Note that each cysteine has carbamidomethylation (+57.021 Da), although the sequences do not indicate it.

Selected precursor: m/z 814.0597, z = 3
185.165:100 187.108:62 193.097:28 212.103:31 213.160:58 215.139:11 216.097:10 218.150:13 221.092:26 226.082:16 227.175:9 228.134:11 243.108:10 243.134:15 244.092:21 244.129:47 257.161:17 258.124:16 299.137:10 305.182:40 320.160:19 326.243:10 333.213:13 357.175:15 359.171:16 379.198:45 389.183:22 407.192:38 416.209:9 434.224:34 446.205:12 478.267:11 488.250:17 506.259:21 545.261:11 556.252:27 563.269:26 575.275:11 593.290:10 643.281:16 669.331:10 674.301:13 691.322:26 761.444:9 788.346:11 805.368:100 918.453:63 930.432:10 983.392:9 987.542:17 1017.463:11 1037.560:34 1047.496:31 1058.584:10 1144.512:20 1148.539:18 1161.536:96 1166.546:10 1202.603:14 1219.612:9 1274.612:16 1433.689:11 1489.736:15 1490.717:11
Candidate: SVGYVSPNFGGTINELNQEESAK [99%]
Chemical formula: C105H162N28O39
Calculated mass: 2439.1554 Da
Bond coverage: 15 of 22
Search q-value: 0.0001
Order not fixed by the main ion series: S1-V2, P7-T12, A22-K23
Labelled peaks: 187.108 is b2 | 193.097 is internal-GY-CO | 212.103 is internal-PN | 215.139 is internal-TI | 216.097 is internal-GGT | 218.150 is y2 | 221.092 is internal-GY | 226.082 is internal-NE-H2O | 228.134 is internal-IN | 243.108 is internal-NQ | 243.134 is internal-EL | 244.092 is internal-NE | 244.129 is b3 | 299.137 is internal-SPN | 305.182 is y3 | 320.160 is internal-VGY | 357.175 is internal-INE | 359.171 is internal-PNF | 379.198 is a4 | 389.183 is b4-H2O | 407.192 is b4 | 416.209 is y4-H2O | 434.224 is y4 | 446.205 is internal-SPNF | 478.267 is a5 | 488.250 is b5-H2O | 506.259 is b5 | 545.261 is y5-H2O | 563.269 is y5 | 593.290 is b6 | 674.301 is y6-NH3 | 691.322 is y6 | 788.346 is y7-NH3 | 805.368 is y7 | 918.453 is y8 | 1047.496 is y9 | 1144.512 is y10-NH3 | 1148.539 is b12-H2O | 1161.536 is y10 | 1166.546 is b12 | 1274.612 is y11

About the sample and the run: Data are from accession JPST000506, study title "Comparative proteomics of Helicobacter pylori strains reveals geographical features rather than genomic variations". Conditions of this sample: organism: Helicobacter pylori. Digestion: trypsin.